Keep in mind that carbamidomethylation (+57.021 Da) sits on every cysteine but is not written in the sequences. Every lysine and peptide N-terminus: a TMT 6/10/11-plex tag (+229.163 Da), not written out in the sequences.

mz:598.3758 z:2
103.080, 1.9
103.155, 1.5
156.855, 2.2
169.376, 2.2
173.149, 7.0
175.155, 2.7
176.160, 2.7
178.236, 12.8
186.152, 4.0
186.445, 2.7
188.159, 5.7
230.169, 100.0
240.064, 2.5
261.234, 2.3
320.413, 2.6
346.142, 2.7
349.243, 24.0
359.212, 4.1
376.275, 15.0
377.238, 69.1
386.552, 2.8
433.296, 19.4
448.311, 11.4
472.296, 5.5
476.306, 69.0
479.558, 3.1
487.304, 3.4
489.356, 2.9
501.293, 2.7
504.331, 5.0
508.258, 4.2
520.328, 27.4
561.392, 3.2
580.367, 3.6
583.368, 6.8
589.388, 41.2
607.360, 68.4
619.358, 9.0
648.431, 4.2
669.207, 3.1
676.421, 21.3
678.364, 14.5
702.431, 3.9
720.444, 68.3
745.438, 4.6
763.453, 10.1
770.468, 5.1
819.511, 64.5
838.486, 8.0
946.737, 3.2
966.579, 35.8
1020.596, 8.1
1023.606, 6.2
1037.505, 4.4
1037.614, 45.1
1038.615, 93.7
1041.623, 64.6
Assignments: 376.275 y1+ +K, 433.296 y2+ +G, 520.328 y3+ +S, 607.360 y4+ +S, 720.444 y5+ +L, 819.511 y6+ +V, 377.238 b1+ +F, 476.306 b2+ +V, 589.388 b3+ +L, 676.421 b4+ +S, 763.453 b5+ +S, 702.431 y5-H2O+, 745.438 b5-H2O+, 349.243 a1+, 448.311 a2+, 561.392 a3+, 648.431 a4+, 230.169 whole tag
Possible sequences:
1) FVLSSGK, probability 99%
Modifications: only the fixed ones; Theoretical neutral mass: 1194.7378 Da; Precursor mass error: -0.6 ppm; Explained intensity: 61%; Bond coverage: 6 of 6; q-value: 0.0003; Species: Felis catus; Measured neutral mass: 1194.737 Da; Residues whose order the peaks leave open: none

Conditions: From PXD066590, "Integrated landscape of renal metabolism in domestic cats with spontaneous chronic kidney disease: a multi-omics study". The sample originates from Felis catus. Conditions of this sample: material: kidney cortex. The proteins were cleaved with trypsin. Tandem mass spectra were obtained on Orbitrap Fusion Lumos.